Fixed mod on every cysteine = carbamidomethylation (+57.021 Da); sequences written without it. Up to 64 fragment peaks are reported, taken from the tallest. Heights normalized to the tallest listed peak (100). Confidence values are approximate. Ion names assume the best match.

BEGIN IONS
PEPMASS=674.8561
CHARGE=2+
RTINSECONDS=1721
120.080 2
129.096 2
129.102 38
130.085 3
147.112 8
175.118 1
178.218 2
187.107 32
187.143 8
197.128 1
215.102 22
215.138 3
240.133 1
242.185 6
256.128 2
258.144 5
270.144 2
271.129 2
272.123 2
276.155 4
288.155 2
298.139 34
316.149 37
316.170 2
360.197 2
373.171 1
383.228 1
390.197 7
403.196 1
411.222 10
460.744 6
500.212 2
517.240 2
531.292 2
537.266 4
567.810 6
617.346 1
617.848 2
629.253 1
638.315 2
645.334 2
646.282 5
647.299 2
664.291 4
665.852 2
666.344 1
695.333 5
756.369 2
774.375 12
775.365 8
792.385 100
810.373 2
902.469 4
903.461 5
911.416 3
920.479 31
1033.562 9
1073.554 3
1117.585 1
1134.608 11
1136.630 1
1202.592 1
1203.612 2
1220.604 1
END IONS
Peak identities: imm. F (120.080) | y1-H2O (129.102) | y1-NH3 (130.085) | y1 (147.112) | a2 (187.107) | internal TI-CO (187.143) | internal TI-H2O (197.128) | b2 (215.102) | internal TI (215.138) | internal IK (242.185) | internal PGT (256.128) | y2-H2O (258.144) | y2 (276.155) | a3 (288.155) | b3-H2O (298.139) | b3 (316.149) | y3-NH3 (373.171) | y3 (390.197) | internal PGTF (403.196) | b4-H2O (411.222) | y8++ (460.744) | internal PGTFN (517.240) | y4 (537.266) | y10++ (567.810) | y11++ (617.346) | y5 (638.315) | internal PGTFNE (646.282) | parent-H2O++ (665.852) | parent-NH3++ (666.344) | y6 (695.333) | y7-H2O (774.375) | y7-NH3 (775.365) | y7 (792.385) | y8-H2O (902.469) | y8-NH3 (903.461) | y8 (920.479) | y9 (1033.562) | b10 (1073.554) | y10-NH3 (1117.585) | y10 (1134.608) | b11 (1202.592)
Proposed sequence: DVTIKPGTFNEK
Probability correct: 99%
Molecular formula: C60H97N15O20
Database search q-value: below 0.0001
Protein match: TonB-dependent transporter Oar-like beta-barrel domain-containing protein (Fjoh_3841, A5FD66)
Protein's organism: Flavobacterium johnsoniae

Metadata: Derived from Flavobacterium johnsoniae UW101. The protease used was trypsin. What were the spectra measured on? Orbitrap Fusion Lumos.